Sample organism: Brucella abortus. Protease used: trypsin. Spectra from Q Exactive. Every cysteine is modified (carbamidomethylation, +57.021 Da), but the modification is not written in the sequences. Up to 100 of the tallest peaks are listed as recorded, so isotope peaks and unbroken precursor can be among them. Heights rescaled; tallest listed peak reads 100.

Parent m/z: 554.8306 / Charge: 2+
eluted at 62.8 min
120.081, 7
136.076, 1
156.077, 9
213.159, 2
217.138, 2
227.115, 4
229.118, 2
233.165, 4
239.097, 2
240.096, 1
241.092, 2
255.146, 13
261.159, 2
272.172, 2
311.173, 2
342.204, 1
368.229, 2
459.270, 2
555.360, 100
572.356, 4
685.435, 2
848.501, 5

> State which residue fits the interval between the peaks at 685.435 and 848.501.
Subtraction gives 163.066, which matches the residue mass of tyrosine (Y) (163.063).

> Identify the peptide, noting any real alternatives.
LFYLLVQGR (prob. 0.99)

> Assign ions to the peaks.
immonium F	120.081
immonium Y	136.076
a2+	233.165
b2+	261.159
y4+	459.270
y5+	572.356
y6+	685.435
y7+	848.501

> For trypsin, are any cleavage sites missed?
No site was missed.

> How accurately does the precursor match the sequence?
We calculate m/z 554.8293, so the error is +2.3 ppm.

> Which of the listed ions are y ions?
y4, y5, y6 and y7.

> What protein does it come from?
NnrR, transcriptional regulator (nnrR, Q576Z8), residues 51 to 59.